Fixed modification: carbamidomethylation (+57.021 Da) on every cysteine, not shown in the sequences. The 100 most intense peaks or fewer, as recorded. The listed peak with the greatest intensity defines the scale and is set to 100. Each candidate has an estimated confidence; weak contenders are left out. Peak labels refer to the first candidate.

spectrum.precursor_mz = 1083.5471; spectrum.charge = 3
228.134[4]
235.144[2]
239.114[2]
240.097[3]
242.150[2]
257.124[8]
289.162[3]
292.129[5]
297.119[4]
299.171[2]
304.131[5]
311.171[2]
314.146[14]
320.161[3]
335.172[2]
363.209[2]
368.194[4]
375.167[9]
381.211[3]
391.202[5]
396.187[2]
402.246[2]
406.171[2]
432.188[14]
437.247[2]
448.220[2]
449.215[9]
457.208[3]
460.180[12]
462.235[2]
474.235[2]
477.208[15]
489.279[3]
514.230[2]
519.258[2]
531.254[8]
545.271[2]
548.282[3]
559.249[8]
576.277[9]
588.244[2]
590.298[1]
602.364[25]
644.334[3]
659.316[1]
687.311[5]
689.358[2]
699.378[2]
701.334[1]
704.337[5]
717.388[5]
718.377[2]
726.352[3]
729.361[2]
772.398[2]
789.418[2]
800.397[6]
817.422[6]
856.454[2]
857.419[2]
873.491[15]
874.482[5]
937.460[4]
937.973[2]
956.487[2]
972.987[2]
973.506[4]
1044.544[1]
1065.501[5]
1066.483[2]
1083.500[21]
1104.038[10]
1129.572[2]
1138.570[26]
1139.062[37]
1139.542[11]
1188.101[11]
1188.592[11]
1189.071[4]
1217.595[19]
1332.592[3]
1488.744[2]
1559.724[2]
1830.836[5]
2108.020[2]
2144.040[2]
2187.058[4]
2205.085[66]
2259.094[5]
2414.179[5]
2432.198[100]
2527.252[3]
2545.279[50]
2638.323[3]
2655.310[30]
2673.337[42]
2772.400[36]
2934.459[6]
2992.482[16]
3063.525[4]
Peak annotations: 289.162 is y_3 +GGR | 402.246 is y_4 +I | 489.279 is y_5 +S | 602.364 is y_6 +L | 717.388 is y_7 +D | 873.491 is y_8 +R | 437.247 is y_8++ | 937.460 is y_17++ | 972.987 is y_18++ +A | 2108.020 is y_19 +Y | 2205.085 is y_20 +P | 1138.570 is y_21++ +A | 1188.101 is y_22++ +V | 2432.198 is y_23 +G | 2545.279 is y_24 +L | 2673.337 is y_25 +Q | 2772.400 is y_26 +V | 2992.482 is y_28 +GY | 3063.525 is y_29 +A | 257.124 is b_3 +NAA | 314.146 is b_4 +G | 477.208 is b_5 +Y | 576.277 is b_6 +V | 704.337 is b_7 +Q | 817.422 is b_8 +L | 973.506 is b_10 +GV | 1044.544 is b_11 +A | 699.378 is y_7-H2O | 856.454 is y_8-NH3 | 2187.058 is y_20-H2O | 2259.094 is y_21-NH3 | 1129.572 is y_21-H2O++ | 2414.179 is y_23-H2O | 2527.252 is y_24-H2O | 2655.310 is y_25-H2O | 239.114 is b_3-H2O | 240.097 is b_3-NH3 | 297.119 is b_4-NH3 | 460.180 is b_5-NH3 | 559.249 is b_6-NH3 | 687.311 is b_7-NH3 | 800.397 is b_8-NH3 | 857.419 is b_9-NH3 | 956.487 is b_10-NH3 | 449.215 is a_5 | 548.282 is a_6 | 228.134 is int. VQ | 242.150 is int. QL | 292.129 is int. AGY | 299.171 is int. QLG | 320.161 is int. GYV | 448.220 is int. GYVQ | 1139.062 is y_21++ isotope | 1188.592 is y_22++ isotope
Interpretation: NAAGYVQLGVAPYAGGLNATWWDRDLSIGGR
Posterior probability: 99%
Could also be: none close
Modified residues: none
Monoisotopic mass: 3247.6163 Da
Precursor error: +1.0 ppm
Matched intensity: 77%
Neutral mass: 3247.619 Da

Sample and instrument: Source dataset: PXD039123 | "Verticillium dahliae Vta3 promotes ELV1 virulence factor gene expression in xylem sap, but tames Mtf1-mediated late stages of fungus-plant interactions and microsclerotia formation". The analysed material came from Verticillium dahliae JR2. Experimental condition: strain: JR2; material: mycelium; medium: potato dextrose medium; time: 5 days growth; extract: GFP-Trap pull-down eluate. The proteins underwent trypsin digestion. The instrument in this experiment was Q Exactive HF. Where isotope peaks gave a fragment's charge, it was converted to its singly charged m/z.